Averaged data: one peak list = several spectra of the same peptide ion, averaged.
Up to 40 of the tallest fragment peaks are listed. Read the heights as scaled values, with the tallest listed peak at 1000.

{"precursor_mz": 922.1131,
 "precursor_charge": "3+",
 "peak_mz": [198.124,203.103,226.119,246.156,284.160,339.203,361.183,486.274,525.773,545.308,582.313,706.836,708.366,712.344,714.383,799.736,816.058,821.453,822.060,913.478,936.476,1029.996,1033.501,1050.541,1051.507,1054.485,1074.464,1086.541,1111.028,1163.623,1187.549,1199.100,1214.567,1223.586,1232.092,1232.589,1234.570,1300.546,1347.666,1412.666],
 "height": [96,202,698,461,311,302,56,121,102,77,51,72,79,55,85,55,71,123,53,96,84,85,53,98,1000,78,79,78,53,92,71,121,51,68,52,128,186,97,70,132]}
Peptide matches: {"TTVPQIFIDAQHIGGC[Dioxidation]DDLYALDAR": "90%"}
Modified residues: dioxidation on C16; Calculated monoisotopic mass: 2763.3174 Da; Cleavages seen: 10 of 24; Order taken from the database: P4-I13, G14-C16, A21-L22, A24-R25
Peaks accounted for:
1051.507	y9
226.119	int PQ
246.156	y2
284.160	b3-H2O
339.203	int PQI
203.103	b2
1232.589	y22++ isotope
821.453	y7
486.274	int PQIF
1300.546	y12
198.124	int PQ-CO
714.383	int PQIFID
936.476	y8
708.366	y6
545.308	y5
361.183	y3
1033.501	y9-H2O
1232.092	y22++

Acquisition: Organism of origin: Escherichia coli. The spectra were recorded with HCD fragmentation.